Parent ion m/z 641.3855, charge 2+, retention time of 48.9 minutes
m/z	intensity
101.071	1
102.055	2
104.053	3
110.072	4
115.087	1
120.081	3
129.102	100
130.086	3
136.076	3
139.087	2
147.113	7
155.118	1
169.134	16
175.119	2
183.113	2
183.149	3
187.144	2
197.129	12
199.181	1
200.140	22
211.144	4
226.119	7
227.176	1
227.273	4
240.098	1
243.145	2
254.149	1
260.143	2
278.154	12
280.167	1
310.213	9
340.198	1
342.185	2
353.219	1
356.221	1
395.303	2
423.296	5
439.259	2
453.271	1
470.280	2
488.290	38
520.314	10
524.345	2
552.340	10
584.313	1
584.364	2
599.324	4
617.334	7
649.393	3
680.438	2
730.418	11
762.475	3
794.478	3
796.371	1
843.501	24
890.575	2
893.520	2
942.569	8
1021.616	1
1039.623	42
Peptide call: (+43.01)-AKPVLLEPIMK
Est. probability: 0.90
Error: +3.0 ppm; Intensity explained: 84%; Bond coverage: 9 of 10; Order not shown by the fragments: P8-I9
Ion assignments: imm E at 102.055, imm M at 104.053, y1-H2O at 129.102, y1-NH3 at 130.086, y1 at 147.113, internal PV-CO at 169.134, internal PI-CO at 183.149, internal PV at 197.129, internal LL-CO at 199.181, internal PI at 211.144, b2-NH3 at 226.119, internal LL at 227.176, b2 at 243.145, y2-H2O at 260.143, y2 at 278.154, internal PVL at 310.213, b3 at 340.198, internal PIM at 342.185, internal LLE at 356.221, internal PVLL at 423.296, internal LLEP at 453.271, y4-H2O at 470.280, y4 at 488.290, y9++ at 520.314, internal PVLLE at 552.340, y10++ at 584.364, y5-H2O at 599.324, y5 at 617.334, internal PVLLEP at 649.393, y6 at 730.418, b7 at 794.478, y7 at 843.501, y8 at 942.569, y9-H2O at 1021.616, y9 at 1039.623

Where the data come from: The digest was prepared with trypsin. How were the ions fragmented? By HCD.